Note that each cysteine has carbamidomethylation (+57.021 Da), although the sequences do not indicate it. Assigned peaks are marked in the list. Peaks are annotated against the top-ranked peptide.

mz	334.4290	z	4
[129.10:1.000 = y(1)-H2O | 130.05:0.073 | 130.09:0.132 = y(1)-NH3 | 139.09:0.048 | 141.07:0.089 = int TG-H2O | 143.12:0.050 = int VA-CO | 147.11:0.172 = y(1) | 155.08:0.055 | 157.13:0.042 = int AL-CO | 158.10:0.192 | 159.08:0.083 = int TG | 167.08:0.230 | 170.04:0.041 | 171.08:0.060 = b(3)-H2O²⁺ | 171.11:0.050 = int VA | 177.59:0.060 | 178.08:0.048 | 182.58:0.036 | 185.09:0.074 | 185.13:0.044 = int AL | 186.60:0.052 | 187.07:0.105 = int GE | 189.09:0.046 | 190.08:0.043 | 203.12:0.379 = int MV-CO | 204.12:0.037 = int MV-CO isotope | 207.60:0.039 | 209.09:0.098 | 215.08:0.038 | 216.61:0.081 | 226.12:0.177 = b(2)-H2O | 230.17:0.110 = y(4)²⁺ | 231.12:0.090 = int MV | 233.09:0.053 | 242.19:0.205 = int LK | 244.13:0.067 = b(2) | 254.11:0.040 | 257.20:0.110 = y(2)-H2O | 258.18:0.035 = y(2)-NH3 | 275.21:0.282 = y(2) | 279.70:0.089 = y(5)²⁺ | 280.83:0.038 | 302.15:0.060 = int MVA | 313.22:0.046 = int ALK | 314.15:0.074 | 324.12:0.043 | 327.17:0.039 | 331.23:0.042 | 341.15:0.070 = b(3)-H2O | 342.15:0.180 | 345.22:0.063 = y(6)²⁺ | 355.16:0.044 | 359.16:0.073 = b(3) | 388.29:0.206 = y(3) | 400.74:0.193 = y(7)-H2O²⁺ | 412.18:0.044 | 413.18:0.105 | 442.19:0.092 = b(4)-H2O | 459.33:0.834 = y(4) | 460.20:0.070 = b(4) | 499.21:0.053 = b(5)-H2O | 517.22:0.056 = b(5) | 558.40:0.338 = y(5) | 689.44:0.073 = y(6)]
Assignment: DKDTGEMVALKK
Posterior probability: 99%
Next best: none
Molecular formula: C56H99N15O20S
Precursor error: -3.2 ppm
Intensity explained: 74%
Protein match: Cyclin-dependent kinase 13 (CDK13, Q14004)
Species: Homo sapiens
Observed mass: 1333.687 Da
Order taken from the database: D1-K2

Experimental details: Sample organism: Homo sapiens. Proteolysis was carried out with trypsin. Fragmentation technique: HCD.